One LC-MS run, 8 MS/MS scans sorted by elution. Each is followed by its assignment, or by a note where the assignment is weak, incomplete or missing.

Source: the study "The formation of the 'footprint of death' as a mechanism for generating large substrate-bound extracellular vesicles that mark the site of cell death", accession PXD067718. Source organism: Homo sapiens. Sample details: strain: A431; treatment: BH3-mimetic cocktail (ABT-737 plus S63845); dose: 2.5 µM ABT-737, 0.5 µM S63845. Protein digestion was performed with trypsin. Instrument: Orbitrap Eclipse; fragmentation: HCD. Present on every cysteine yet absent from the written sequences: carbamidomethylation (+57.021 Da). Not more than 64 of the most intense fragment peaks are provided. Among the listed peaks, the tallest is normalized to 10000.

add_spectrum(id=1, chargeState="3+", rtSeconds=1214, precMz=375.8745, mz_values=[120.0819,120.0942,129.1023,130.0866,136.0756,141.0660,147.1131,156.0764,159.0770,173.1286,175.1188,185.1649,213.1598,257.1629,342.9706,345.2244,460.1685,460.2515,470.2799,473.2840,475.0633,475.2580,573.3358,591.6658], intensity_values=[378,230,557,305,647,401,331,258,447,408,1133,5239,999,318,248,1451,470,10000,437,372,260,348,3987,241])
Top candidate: unidentified

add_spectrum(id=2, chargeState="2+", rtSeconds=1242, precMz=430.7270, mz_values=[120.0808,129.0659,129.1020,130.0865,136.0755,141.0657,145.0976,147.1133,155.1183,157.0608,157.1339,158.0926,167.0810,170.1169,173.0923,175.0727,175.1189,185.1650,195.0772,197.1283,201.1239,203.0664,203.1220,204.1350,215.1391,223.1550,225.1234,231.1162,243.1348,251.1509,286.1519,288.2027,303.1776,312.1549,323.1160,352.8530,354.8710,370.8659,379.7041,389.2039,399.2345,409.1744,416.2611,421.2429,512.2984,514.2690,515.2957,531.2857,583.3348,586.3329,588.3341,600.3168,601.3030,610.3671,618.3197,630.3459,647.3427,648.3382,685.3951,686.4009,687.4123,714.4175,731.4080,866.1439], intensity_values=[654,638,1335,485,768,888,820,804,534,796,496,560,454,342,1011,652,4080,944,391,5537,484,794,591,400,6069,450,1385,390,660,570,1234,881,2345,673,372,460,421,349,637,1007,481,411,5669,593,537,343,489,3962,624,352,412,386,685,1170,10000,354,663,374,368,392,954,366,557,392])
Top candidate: ELSDLQR (prob. 0.95)
Calculated monoisotopic mass: 859.4399 Da
Explained intensity: 54%
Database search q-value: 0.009
Assigned peaks: 158.0926 is y1-NH3; 175.0727 is int SD-CO; 175.1189 is y1; 201.1239 is int LS; 203.0664 is int SD; 215.1391 is a2; 225.1234 is b2-H2O; 243.1348 is b2; 286.1519 is y2-NH3; 303.1776 is y2; 312.1549 is b3-H2O; 399.2345 is y3-NH3; 416.2611 is y3; 531.2857 is y4; 618.3197 is y5; 731.4080 is y6

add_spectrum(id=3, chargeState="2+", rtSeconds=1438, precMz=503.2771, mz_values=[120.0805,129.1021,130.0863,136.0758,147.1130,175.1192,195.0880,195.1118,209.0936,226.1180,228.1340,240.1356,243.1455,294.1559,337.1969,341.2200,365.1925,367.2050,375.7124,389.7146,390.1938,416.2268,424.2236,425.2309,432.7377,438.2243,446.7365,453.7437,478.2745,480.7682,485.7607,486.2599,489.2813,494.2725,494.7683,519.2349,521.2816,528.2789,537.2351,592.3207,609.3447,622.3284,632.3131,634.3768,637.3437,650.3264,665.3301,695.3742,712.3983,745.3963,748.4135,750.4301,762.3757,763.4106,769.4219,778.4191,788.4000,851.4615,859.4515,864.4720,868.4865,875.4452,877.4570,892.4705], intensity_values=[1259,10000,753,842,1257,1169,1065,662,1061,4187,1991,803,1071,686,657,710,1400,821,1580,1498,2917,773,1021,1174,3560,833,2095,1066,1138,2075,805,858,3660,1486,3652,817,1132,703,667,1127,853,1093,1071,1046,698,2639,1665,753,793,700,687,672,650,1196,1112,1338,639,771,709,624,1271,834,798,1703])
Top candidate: no peptide assigned

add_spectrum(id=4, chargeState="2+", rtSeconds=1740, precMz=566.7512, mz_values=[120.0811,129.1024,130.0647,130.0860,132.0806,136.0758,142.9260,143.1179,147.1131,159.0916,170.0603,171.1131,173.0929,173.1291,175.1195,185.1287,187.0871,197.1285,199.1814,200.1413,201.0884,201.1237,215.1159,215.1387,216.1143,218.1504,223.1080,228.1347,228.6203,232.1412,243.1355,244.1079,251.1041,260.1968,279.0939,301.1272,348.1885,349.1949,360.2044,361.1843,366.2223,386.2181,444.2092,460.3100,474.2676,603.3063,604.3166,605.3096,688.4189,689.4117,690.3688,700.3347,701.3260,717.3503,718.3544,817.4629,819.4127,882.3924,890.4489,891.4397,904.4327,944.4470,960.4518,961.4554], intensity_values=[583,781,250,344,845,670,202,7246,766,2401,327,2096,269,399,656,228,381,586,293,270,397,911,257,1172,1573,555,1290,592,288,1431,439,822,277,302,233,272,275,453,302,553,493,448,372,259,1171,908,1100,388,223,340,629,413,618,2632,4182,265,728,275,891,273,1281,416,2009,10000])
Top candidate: SYDYEAWAK (prob. 0.50)
Assigned peaks: 129.1024 is y1-H2O; 130.0860 is y1-NH3; 136.0758 is imm(Y); 147.1131 is y1; 159.0916 is imm(W); 200.1413 is y2-H2O; 201.1237 is y2-NH3; 218.1504 is y2; 223.1080 is a2; 251.1041 is b2; 386.2181 is y3-H2O; 604.3166 is y5; 882.3924 is y7

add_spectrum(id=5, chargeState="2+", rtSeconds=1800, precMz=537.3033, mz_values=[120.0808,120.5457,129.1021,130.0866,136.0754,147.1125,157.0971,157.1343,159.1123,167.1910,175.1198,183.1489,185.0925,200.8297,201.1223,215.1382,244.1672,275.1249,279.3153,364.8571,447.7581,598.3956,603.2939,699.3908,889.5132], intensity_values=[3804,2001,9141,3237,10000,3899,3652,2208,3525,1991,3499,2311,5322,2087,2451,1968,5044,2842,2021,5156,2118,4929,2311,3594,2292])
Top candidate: not identified

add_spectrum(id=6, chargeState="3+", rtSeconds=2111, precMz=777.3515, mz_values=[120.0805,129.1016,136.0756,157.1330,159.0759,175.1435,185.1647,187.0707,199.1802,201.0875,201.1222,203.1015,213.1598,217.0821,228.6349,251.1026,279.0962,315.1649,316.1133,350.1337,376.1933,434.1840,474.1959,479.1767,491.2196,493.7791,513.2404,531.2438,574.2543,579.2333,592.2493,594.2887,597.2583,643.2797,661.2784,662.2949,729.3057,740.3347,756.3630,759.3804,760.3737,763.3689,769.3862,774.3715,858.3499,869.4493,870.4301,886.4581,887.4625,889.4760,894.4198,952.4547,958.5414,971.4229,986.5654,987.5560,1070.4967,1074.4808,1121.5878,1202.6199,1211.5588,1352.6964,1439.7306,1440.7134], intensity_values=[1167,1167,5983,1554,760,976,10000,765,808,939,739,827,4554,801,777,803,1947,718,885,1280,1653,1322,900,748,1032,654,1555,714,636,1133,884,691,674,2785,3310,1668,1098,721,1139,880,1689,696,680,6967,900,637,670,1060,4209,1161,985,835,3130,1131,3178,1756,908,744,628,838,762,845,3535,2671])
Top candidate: no peptide assigned

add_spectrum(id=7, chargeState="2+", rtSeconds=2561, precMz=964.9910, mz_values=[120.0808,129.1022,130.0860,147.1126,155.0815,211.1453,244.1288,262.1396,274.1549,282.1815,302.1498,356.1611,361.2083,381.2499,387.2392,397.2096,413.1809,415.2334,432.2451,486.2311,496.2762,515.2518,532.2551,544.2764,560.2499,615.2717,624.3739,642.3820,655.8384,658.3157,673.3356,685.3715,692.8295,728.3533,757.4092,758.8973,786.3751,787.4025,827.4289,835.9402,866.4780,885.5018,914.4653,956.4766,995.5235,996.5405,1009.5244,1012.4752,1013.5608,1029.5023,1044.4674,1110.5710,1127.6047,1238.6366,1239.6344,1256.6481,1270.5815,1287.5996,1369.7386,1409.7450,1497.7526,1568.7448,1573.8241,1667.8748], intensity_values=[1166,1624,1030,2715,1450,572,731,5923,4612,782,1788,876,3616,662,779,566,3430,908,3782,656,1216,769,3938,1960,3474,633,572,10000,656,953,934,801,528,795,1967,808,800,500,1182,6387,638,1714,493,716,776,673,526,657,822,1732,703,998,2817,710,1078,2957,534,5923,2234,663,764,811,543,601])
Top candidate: unassigned

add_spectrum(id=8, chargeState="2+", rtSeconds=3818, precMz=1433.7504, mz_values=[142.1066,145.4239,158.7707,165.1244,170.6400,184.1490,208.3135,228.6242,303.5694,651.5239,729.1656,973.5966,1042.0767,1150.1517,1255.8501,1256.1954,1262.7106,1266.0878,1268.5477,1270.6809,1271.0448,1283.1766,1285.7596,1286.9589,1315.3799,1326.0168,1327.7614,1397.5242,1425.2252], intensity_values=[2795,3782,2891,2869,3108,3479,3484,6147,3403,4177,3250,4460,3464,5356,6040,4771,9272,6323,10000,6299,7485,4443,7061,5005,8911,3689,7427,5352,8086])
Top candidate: not identified